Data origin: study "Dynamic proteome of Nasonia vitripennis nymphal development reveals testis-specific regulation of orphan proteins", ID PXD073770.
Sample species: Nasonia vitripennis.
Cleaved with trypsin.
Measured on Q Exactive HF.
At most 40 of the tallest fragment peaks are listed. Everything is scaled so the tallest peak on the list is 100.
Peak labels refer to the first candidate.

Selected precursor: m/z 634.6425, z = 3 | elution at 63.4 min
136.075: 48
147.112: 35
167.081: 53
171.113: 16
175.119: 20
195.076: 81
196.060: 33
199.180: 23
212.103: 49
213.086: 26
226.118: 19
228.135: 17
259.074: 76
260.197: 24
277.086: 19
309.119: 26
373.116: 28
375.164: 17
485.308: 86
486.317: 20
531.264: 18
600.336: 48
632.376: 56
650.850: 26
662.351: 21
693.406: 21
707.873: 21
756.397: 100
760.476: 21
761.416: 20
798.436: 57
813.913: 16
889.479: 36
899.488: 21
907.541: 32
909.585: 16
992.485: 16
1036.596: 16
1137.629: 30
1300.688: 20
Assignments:
147.112: y1 +K
260.197: y2 +I
485.308: y4 +PQ
632.376: y5 +F
760.476: y6 +K
907.541: y7 +F
1137.629: y9 +TE
1300.688: y10 +Y
650.850: y10²⁺
707.873: y11²⁺ +N
756.397: y12²⁺ +P
277.086: b2 +EM[Oxidation]
213.086: b2-CH4SO
259.074: b2-H2O
373.116: b3-H2O
212.103: internal NP
226.118: internal PQ
375.164: internal PNY
136.075: immonium Y
Candidate peptides: {"EM[Oxidation]NPNYTEFKFPQIK": "almost certain"}
PTMs: oxidation on M2
Formula: C87H128N20O26S
Theoretical neutral mass: 1900.9029 Da
Intensity explained: 55%
Cleavages seen: 11 of 14
Protein match: Protein kinase domain-containing protein (100117808, A0A7M7M2H8)
Residues: 334-348
Organism: Nasonia vitripennis
Precursor neutral mass: 1900.906 Da
Stretches of unproven order: E1-M2, T7-E8, P12-Q13